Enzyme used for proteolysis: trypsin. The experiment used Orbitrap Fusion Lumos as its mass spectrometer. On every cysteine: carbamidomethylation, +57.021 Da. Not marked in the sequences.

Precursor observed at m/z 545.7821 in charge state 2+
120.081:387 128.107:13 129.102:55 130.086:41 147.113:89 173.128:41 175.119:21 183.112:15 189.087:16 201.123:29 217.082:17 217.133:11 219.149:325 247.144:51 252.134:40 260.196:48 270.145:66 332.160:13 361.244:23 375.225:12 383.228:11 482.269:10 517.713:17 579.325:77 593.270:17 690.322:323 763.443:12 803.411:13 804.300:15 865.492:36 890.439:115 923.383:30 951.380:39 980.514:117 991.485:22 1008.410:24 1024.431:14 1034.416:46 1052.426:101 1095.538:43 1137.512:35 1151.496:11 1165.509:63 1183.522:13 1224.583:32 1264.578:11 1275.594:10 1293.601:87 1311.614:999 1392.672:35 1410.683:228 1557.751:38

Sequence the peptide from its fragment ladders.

Precursor m/z = 545.7821, charge = 2+, neutral mass = 1089.550 Da.

We read the y series from the C-terminus, starting from water plus a proton (19.018):
y1 175.119: +156.101 = R
y ion 593.270: +418.151 = an unresolved gap
y ion 690.322: +97.052 = P
y ion 803.411: +113.089 = L/I
y ion 890.439: +87.028 = S
y ion 991.485: +101.046 = T
Whole peptide (MH+) minus the last y ion: 99.07 = V

Putting the steps together: VTSLP{418.151}R. This is not a full sequence. Leu and Ile weigh the same, so both are written L.

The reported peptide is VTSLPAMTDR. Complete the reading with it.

AMTD weighs 418.152, for the gap of 418.151.
Peptide mass: 1089.549 Da (calculated).

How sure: 99%
Fragment ions:
- 690.322: y6
- 890.439: y8
- 270.145: b3-H2O
- 173.128: a2
- 201.123: b2
- 991.485: y9
- 175.119: y1
- 593.270: y5
- 183.112: b2-H2O
- 803.411: y7
- 383.228: b4-H2O